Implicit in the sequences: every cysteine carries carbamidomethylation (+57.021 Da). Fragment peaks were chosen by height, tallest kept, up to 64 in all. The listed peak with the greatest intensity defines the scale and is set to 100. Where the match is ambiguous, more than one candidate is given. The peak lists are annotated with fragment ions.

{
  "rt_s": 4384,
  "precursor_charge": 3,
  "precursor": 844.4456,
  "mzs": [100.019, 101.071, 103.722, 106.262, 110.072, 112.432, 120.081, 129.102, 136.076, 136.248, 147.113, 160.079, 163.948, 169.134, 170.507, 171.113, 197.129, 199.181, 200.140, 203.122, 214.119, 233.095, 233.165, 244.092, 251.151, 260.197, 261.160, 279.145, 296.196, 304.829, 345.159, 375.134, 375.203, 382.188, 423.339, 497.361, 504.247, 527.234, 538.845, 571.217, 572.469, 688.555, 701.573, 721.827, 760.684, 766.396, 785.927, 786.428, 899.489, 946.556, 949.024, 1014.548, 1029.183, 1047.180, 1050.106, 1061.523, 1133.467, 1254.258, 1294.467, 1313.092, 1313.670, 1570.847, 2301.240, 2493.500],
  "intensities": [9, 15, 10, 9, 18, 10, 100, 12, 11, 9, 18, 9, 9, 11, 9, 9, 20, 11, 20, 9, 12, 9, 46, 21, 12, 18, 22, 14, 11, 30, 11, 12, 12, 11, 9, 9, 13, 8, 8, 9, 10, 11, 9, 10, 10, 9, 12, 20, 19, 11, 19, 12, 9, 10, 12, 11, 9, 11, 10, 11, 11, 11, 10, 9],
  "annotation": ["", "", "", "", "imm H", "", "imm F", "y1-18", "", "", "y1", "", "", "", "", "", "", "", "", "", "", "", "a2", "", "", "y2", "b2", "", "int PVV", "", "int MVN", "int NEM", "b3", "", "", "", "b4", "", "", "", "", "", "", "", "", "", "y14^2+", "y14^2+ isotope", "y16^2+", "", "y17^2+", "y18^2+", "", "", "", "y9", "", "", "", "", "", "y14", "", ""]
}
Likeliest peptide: FINEMVNLPVVLTHFSSDEVLK (0.90)
Modifications: none
Elemental formula: C116H183N27O34S
Precursor error: +0.3 ppm
Bond coverage: 9 of 21
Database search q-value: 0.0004
Order taken from the database: F1-I2, N7-L8, P9-T13, H14-V20

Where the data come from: Peptides were generated by digestion with trypsin. Acquired on Q Exactive.